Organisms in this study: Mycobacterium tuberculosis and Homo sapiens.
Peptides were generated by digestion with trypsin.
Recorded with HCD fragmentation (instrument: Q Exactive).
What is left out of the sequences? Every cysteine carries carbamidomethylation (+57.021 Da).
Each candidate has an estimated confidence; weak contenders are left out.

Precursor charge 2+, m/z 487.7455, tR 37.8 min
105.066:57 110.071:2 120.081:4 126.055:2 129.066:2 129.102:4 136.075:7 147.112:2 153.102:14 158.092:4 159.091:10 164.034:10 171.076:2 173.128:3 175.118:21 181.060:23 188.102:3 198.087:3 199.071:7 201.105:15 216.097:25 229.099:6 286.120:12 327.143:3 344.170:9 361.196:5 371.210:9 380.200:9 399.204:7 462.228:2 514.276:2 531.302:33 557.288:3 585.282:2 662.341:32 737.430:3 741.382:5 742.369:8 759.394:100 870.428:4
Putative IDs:
1) SQPMGLWR: 0.99
Mods: none | Calculated mass: 973.4804 Da | Cleavages seen: 5 of 7 | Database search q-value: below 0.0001 | Protein's organism: Homo sapiens
Labelled peaks: y1-NH3+ 158.092, immonium W 159.091, y1+ 175.118, a2+ 188.102, b2-H2O+ 198.087, b2-NH3+ 199.071, PM-CO internal 201.105, b2+ 216.097, PM internal 229.099, PMG internal 286.120, y2-NH3+ 344.170, y2+ 361.196, y6++ 380.200, PMGL internal 399.204, y4-NH3+ 514.276, y4+ 531.302, PMGLW internal 585.282, y5+ 662.341, y6-NH3+ 742.369, y6+ 759.394, y7-NH3+ 870.428